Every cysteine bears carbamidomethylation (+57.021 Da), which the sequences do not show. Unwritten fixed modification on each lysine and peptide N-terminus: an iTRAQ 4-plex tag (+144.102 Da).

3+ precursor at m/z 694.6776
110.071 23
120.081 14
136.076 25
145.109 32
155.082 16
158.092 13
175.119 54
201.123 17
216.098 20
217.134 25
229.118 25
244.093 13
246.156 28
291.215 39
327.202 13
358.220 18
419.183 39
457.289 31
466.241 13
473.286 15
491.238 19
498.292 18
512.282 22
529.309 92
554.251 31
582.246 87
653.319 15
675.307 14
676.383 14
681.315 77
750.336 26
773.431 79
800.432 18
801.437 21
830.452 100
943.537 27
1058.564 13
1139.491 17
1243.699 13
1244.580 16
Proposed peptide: NCYVSQQDLGPFPSGIR
Estimated confidence: high
Modifications: only the fixed ones
Elemental formula: C88[13C]3H140N25[15N]O28S
Precursor mass error: -0.6 ppm
Share of listed intensity explained: 73%
Bond coverage: 10 of 16
Taxon: Mus musculus
Neutral mass: 2081.011 Da
Fragment matches:
- y1, 175.12
- y5, 529.31
- y6, 676.38
- y7, 773.43
- y8, 830.45
- y9, 943.54
- y10, 1058.56
- b2, 419.18
- b3, 582.25
- b4, 681.32
- b8, 1139.49
- y1-NH3, 158.09
- y5-NH3, 512.28
- b5-H2O, 750.34
- a3, 554.25
- a4, 653.32
- internal-GP, 155.08
- internal-DL-CO, 201.12
- internal-SQ, 216.10
- internal-DL, 229.12
- internal-QD, 244.09
- immonium F, 120.08
- immonium Y, 136.08
- cleaved tag, 145.11

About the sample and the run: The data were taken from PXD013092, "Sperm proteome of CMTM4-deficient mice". Origin (species): Mus musculus. Sample details: material: sperm; itraq mix: Cmtm4 knockout and wild type. Digestion of the proteins employed trypsin. Instrument: Q Exactive.